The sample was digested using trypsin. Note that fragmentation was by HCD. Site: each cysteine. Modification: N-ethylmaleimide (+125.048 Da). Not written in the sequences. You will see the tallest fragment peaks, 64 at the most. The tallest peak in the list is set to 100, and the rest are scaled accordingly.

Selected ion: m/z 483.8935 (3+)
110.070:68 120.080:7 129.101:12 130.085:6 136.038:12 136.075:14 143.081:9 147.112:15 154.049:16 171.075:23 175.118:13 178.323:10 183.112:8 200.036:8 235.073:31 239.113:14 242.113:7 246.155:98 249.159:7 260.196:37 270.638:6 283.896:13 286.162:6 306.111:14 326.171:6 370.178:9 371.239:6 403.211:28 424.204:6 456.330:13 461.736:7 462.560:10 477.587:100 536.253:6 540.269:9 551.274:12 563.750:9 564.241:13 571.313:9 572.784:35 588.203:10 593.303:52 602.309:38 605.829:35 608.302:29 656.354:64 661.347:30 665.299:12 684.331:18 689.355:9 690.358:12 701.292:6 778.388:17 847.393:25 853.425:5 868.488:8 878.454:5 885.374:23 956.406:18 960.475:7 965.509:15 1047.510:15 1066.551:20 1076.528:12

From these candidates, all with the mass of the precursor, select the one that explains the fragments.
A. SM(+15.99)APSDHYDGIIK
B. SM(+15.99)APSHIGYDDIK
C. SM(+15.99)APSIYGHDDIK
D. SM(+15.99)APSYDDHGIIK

SM(+15.99)APSIYGHDDIK (C). The number of matched b and y ions is 8 for A, 8 for B, 11 for C and 8 for D.

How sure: confident
Marked peaks: 110.070 (imm. H) | 129.101 (y1-H2O) | 130.085 (y1-NH3) | 136.075 (imm. Y) | 147.112 (y1) | 171.075 (b2-CH4SO) | 235.073 (b2) | 242.113 (b3-CH4SO) | 260.196 (y2) | 306.111 (b3) | 424.204 (y7 2+) | 462.560 (prec-CH4SO 3+) | 572.784 (y10 2+) | 608.302 (y11 2+) | 684.331 (y6) | 847.393 (y7) | 960.475 (y8) | 1047.510 (y9)